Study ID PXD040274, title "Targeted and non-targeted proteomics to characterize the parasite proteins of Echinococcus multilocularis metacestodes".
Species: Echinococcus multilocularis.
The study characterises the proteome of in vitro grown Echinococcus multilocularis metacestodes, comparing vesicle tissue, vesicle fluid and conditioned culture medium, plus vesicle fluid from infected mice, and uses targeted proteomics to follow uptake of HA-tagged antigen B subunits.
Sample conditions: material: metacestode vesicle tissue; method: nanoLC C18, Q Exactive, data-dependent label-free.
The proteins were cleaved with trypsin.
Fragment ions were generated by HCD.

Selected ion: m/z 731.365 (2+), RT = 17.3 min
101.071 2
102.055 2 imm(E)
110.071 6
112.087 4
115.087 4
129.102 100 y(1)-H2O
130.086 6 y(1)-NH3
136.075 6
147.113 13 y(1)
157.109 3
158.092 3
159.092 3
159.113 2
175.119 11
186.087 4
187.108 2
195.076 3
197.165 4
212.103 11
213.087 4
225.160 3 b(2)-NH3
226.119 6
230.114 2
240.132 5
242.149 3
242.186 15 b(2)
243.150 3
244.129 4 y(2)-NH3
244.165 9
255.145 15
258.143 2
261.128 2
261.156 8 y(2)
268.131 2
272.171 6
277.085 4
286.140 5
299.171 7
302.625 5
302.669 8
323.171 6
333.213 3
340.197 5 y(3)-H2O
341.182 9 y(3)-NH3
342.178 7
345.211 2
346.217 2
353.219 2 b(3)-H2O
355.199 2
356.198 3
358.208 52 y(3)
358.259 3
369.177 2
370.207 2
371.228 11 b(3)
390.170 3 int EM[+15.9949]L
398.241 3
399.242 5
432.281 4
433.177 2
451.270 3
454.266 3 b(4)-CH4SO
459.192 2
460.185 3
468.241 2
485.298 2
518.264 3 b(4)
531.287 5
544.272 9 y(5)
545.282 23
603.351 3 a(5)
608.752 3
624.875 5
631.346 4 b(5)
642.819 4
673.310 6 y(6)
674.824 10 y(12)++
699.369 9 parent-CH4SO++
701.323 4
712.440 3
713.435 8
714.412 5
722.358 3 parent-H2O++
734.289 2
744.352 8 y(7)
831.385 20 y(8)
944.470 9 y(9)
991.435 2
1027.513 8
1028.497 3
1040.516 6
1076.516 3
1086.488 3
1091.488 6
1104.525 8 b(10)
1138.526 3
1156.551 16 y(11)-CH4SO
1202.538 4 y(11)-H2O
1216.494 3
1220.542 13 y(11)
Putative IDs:
* LKEM[+15.9949]LSAEGEPNK (confidence 99%)
Chemical formula: C61H104N16O23S
Matched intensity: 54%
Cleavages seen: 11 of 12
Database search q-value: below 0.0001
Source protein: Heat shock protein 90 (EmuJ_000008700, A0A087VWA8)
Protein's organism: Echinococcus multilocularis
Order not shown by the fragments: G9-E10